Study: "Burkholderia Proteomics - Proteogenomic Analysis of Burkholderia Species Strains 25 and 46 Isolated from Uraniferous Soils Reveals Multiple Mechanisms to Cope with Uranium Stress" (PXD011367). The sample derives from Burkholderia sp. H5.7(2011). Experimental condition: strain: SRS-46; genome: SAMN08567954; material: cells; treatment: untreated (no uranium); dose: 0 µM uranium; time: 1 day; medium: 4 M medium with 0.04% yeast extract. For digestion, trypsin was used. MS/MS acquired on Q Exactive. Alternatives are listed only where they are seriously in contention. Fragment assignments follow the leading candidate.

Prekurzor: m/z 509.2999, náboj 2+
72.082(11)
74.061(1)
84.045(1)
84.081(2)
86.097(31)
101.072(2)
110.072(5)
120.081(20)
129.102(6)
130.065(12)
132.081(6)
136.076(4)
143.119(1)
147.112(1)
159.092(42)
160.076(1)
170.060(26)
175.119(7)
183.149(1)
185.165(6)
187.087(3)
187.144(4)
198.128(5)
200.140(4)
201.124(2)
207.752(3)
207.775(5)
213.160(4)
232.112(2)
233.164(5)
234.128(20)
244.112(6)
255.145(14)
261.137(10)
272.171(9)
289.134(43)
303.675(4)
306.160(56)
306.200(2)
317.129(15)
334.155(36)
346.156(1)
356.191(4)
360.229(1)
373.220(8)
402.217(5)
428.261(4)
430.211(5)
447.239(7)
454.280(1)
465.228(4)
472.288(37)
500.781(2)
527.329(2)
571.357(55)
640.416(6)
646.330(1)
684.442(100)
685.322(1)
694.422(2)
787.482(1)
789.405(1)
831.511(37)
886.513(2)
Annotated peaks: {"175.119": "y1 +R", "272.171": "y2 +P", "373.220": "y3 +T", "472.288": "y4 +V", "571.357": "y5 +V", "684.442": "y6 +L", "831.511": "y7 +F", "334.155": "b2 +WF", "447.239": "b3 +L", "255.145": "y2-17", "356.191": "y3-17", "454.280": "y4-18", "306.160": "a2", "500.781": "p-17(2+)", "185.165": "int. LV-28", "201.124": "int. VT", "213.160": "int. LV", "360.229": "int. FLV", "72.082": "immonium V", "74.061": "immonium T", "86.097": "immonium L/I", "120.081": "immonium F", "159.092": "immonium W"}
Likeliest peptide: WFLVVTPR, 99%
Modifications: none
Molecular formula: C51H76N12O10
Precursor mass error: +4.4 ppm
Bond coverage: 7 of 7
Order not fixed by the main ion series: none